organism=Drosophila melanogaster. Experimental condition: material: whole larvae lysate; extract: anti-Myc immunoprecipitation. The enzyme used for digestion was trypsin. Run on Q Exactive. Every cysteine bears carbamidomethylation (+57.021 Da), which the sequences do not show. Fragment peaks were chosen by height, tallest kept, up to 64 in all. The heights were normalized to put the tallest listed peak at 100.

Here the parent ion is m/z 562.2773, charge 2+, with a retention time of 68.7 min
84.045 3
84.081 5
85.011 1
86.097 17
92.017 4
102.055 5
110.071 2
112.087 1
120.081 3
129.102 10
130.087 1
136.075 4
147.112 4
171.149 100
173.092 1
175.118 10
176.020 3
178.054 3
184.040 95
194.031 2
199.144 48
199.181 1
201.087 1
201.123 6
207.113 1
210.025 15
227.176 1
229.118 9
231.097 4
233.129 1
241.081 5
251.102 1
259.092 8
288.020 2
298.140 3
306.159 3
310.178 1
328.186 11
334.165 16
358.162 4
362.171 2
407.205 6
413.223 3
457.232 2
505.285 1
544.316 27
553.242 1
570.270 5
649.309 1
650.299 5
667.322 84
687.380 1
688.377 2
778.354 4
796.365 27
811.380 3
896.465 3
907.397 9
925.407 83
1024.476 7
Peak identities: 175.12 -> y1; 306.16 -> y2; 407.21 -> y3; 570.27 -> y4; 667.32 -> y5; 334.17 -> y5++; 796.37 -> y6; 925.41 -> y7; 1024.48 -> y8; 199.14 -> b2; 328.19 -> b3; 457.23 -> b4; 553.24 -> y4-NH3; 649.31 -> y5-H2O; 650.30 -> y5-NH3; 778.35 -> y6-H2O; 907.40 -> y7-H2O; 310.18 -> b3-H2O; 171.15 -> a2; 201.12 -> int(VE-CO); 229.12 -> int(VE); 231.10 -> int(EE-CO); 241.08 -> int(EE-H2O); 259.09 -> int(EE); 358.16 -> int(VEE); 362.17 -> int(PYT); 84.05 -> imm E-H2O; 102.06 -> imm E; 112.09 -> imm R-NH3; 136.08 -> imm Y
Peptide: VVEEPYTMR, 99%
Monoisotopic mass: 1122.5379 Da | Precursor error: +1.9 ppm | Matched intensity: 68% | Bond coverage: 8 of 8 | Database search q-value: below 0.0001 | Neutral mass: 1122.540 Da | Order taken from the database: none